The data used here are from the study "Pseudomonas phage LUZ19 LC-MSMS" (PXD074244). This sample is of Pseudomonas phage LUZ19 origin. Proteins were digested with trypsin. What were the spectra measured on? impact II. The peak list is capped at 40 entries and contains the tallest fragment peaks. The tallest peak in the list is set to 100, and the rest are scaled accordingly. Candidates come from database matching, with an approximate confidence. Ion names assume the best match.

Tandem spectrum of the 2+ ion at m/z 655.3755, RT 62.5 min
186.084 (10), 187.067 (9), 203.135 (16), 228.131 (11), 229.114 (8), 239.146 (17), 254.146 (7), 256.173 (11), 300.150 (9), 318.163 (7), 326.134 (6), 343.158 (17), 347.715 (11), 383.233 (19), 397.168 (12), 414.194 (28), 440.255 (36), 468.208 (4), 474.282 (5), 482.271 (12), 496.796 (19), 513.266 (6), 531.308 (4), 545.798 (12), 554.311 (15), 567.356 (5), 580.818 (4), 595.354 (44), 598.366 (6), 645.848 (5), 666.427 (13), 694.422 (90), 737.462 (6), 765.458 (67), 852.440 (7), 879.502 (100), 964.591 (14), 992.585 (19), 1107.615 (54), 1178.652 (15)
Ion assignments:
y3 +DAL: 318.163
b2 +VR: 256.173
b4 +PE: 482.271
b5 +L: 595.354
b6 +V: 694.422
b6++: 347.715
b7 +A: 765.458
b7++: 383.233
b8 +N: 879.502
b8++: 440.255
b9 +L: 992.585
b9++: 496.796
b10 +D: 1107.615
b10++: 554.311
b11 +A: 1178.652
b2-NH3: 239.146
b10-NH3++: 545.798
b11-H2O++: 580.818
a5: 567.356
a6: 666.427
a7: 737.462
a9: 964.591
int(NLD): 343.158
int(ANLD): 414.194
Peptide call: VRPELVANLDAL
Conf.: 99%
Other possibilities: none found
Elemental formula: C58H100N16O18 | Calculated mass: 1308.7402 Da | Precursor mass error: -2.8 ppm | Intensity explained: 84% | Bond coverage: 9 of 11 | Source protein: Phage particle protein (gp48, A9J7E5) | Peptide ends: one end was not made by the enzyme | Order not fixed by the main ion series: V1-R2, P3-E4